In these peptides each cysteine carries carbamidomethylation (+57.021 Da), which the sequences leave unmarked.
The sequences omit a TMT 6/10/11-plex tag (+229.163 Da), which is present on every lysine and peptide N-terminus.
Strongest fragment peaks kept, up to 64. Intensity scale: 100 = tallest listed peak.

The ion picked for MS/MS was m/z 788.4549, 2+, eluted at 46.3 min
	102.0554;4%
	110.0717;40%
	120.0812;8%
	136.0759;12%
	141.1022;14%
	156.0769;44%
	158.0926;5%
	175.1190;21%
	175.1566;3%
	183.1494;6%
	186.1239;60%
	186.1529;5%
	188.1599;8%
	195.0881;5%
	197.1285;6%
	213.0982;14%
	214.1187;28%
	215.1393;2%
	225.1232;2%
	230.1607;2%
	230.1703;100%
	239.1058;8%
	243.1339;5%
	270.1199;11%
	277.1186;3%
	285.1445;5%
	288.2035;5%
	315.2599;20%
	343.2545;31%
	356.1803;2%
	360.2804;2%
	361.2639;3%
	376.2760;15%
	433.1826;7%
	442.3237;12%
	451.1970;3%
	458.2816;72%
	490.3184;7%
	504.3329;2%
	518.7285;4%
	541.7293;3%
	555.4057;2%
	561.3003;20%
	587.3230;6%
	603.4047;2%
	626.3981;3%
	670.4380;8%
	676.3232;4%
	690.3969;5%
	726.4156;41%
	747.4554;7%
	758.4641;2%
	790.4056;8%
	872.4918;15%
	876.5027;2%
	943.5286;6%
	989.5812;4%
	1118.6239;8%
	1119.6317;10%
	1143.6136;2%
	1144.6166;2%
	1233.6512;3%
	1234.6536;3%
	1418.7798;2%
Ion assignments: imm E at 102.06, whole tag at 230.17, a1 at 315.26, b1 at 343.25, y1 at 376.28, b2 at 458.28, y2 at 490.32, b3 at 587.32, y3 at 603.40, y5 at 747.46, y6 at 876.50, y7 at 989.58, y8 at 1118.62, y8 13C at 1119.63, y9 at 1233.65, y9 13C at 1234.65
Ranking:
#1 LN(+0.98)EIEGSLNK (confidence 99%)
Modified residues: deamidation on N2; Formula: C63[13C]8H120N14[15N]2O23; Monoisotopic mass: 1574.8921 Da; Precursor error: +2.0 ppm; Bonds covered: 8 of 9; Order taken from the database: G6-S7

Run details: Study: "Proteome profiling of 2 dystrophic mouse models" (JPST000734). The sample comes from Mus musculus. Sample conditions: strain: C57BL/6 background; material: tibialis anterior muscle; health: mixed: healthy and Duchenne muscular dystrophy models; multiplexed genotypes: wild type, mdx, mdx52 (3 mice each); fraction: IEF fraction 13. The peptides result from digestion with trypsin. For these measurements the instrument was Q Exactive and fragmentation was done by HCD.